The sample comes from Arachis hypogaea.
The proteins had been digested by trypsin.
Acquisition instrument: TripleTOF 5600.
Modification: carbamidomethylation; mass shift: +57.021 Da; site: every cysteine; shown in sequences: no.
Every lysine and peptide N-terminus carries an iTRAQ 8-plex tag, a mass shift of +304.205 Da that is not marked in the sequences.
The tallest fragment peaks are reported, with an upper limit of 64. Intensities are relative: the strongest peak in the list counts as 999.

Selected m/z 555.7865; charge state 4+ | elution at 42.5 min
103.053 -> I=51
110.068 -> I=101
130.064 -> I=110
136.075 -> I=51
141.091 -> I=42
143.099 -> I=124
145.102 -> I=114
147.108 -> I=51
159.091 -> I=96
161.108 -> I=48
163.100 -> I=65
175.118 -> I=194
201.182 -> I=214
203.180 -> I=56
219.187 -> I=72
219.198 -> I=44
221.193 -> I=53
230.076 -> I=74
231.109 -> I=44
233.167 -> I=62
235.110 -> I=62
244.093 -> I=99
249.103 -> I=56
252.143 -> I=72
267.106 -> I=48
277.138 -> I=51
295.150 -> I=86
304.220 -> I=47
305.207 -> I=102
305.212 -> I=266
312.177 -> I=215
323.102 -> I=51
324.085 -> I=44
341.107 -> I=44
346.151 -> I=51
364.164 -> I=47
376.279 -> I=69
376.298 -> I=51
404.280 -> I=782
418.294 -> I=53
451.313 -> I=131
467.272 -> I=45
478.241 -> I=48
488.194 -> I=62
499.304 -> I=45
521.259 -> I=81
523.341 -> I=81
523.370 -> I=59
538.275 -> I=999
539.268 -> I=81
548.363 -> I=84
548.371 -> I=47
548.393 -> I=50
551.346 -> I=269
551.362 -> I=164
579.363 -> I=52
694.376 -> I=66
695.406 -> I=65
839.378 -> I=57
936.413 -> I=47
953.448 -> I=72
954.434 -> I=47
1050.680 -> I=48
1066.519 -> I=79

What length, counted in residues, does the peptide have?
Its length is 15 residues.

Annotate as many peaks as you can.
175.118 y1
312.177 y2
538.275 y4
839.378 y6
1066.519 y8
404.280 b1
551.346 b2
295.150 y2-NH3
936.413 y7-NH3
230.076 int ND
244.093 int DQ
267.106 int EH
346.151 int PEH-H2O
364.164 int PEH
159.091 imm W
305.212 whole tag

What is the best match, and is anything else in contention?
VFVNDQFLNWDPEHR
How sure: 99%
Other possibilities: none

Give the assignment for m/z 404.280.
Assignment for m/z 404.280: b1, i.e. the first residue (V), charge 1+.

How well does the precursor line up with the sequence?
The error is +4.6 ppm relative to the theoretical m/z of 555.7839.

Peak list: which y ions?
y1, y2, y4, y6 and y8.

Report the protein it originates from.
phosphoenolpyruvate carboxykinase (ATP) (Ahy_A08g038631, A0A445BU86), residues 251 to 265; it is shared, with other genes numbering 1.